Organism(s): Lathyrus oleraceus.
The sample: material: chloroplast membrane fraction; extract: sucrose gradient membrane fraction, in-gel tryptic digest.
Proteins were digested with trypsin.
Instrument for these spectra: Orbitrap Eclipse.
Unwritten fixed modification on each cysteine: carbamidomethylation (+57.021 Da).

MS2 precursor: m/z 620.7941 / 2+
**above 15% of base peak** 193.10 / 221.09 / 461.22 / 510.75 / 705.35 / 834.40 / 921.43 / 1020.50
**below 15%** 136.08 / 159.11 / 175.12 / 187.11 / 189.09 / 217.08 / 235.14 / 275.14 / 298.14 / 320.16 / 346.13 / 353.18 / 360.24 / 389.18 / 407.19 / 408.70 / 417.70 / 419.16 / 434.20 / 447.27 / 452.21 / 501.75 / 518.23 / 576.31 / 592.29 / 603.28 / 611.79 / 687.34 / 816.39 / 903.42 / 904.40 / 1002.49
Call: GYVSEEESGKR [confident]
Modified residues: none | Elemental formula: C51H81N15O21 | Precursor neutral mass: 1239.574 Da
Assignments: y8+ = 921.43 | a2+ = 193.10 | y9++ = 510.75 | y8++ = 461.22 | y6+ = 705.35 | y9+ = 1020.50 | y7+ = 834.40 | b2+ = 221.09 | y5+ = 576.31 | y4+ = 447.27 | b3+ = 320.16 | imm Y = 136.08 | y1+ = 175.12 | y8-H2O+ = 903.42 | parent-H2O++ = 611.79 | internal VS = 187.11 | y9-H2O++ = 501.75 | y10++ = 592.29 | b4+ = 407.19 | y3+ = 360.24 | y7++ = 417.70 | y7-H2O++ = 408.70 | y7-H2O+ = 816.39 | y8-NH3+ = 904.40 | internal SE = 217.08 | y8-H2O++ = 452.21 | y6-H2O+ = 687.34 | b4-H2O+ = 389.18 | y9-H2O+ = 1002.49 | internal VS-CO = 159.11 | internal SEE = 346.13 | b5-H2O+ = 518.23 | internal SE-CO = 189.09 | y6++ = 353.18